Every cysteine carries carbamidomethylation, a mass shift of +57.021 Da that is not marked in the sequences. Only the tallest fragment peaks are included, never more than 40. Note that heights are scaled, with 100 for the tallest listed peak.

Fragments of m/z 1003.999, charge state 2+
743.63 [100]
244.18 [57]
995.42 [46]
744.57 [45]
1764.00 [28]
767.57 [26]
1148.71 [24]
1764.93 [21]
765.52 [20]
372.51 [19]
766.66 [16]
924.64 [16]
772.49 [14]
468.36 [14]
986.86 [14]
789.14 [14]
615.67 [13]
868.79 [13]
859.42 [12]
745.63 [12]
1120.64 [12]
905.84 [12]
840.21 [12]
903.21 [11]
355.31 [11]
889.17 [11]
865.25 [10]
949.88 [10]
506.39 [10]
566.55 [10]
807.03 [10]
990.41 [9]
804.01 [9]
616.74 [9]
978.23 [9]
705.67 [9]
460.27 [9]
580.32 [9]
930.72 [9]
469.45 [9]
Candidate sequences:
#1 RKPPTANN[Ammonia-loss]SQAPSTNSEPK: less likely, 20%
#2 RKPPTANNSQ[Ammonia-loss]APSTNSEPK: less likely, 15%
#3 anything else: more likely than not, 65%
Peaks accounted for (top candidate):
ion	m/z
y2 +PK	244.18
y4 +SE	460.27
y8	859.42
y9 +A	930.72
b5	580.32
b7 +AN	765.52
b11	1148.71
b17	1764.00
y3-18	355.31
a11	1120.64
p-18^2	995.42
b17 M+1	1764.93

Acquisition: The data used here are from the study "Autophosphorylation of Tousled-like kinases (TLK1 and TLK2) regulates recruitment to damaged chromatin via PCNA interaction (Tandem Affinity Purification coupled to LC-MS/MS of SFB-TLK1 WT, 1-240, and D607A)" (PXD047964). Sample origin: Homo sapiens. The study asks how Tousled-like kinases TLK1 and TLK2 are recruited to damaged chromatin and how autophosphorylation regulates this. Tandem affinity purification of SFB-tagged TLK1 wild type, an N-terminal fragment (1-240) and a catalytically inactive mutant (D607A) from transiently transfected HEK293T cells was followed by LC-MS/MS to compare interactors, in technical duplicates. Sample details: strain: HEK293T; material: cells; treatment: tandem affinity purification with SFB-TLK1 bait; extract: streptavidin and S-protein affinity purified complexes. The protease used was trypsin. MS used: Orbitrap Fusion Lumos. Low-resolution MS/MS; allow 0.5 m/z on fragment masses.